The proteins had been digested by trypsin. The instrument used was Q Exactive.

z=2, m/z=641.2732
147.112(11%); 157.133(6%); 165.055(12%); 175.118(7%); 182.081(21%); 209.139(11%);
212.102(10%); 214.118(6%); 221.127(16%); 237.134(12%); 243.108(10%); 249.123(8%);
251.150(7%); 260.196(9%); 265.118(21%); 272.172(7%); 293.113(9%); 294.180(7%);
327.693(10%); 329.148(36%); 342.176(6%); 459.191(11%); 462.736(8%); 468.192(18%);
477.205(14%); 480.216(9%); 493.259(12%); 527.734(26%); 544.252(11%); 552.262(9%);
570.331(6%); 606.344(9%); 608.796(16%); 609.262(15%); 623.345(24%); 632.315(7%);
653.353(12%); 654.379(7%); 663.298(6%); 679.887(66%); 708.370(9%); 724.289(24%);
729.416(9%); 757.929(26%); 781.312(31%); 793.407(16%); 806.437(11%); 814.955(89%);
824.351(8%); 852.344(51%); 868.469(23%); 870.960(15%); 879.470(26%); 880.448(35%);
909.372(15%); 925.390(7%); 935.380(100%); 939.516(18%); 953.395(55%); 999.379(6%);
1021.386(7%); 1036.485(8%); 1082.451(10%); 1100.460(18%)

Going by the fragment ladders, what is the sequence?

From precursor m/z 641.2732 and charge 2+, the neutral mass comes to 1280.532 Da.

b ions read from the N-terminal end; the starting point is a proton (1.007):
b2 237.134: +236.127 = a gap (could be H + V, in either order)
b4 480.216: +243.082 = a gap (could be D + Q, or E + N, or G + W, in either order)
b5 609.262: +129.046 = E
b6 724.289: +115.027 = D
b7 781.312: +57.023 = G
b8 852.344: +71.032 = A
b9 953.395: +101.051 = T
b10 1100.460: +147.065 = F
Spacing between the final b ion and MH+ minus water: 163.07 = Y

From these steps alone: [236.127 Da][243.082 Da]EDGATFY.

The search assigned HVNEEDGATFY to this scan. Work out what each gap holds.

- HV: calculated 236.127, observed 236.127
- NE: calculated 243.086, observed 243.082
Peptide mass: 1280.531 Da (calculated).

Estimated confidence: 99%
Interpreted peaks: b9-H2O = 935.380, b9 = 953.395, b8 = 852.344, y2 = 329.148, b7 = 781.312, b6 = 724.289, y1 = 182.081, b9-H2O 2+ = 468.192, b10 = 1100.460, b5 = 609.262, b9 2+ = 477.205, b2 = 237.134, a2 = 209.139, b10-H2O = 1082.451, b4 = 480.216, a8 = 824.351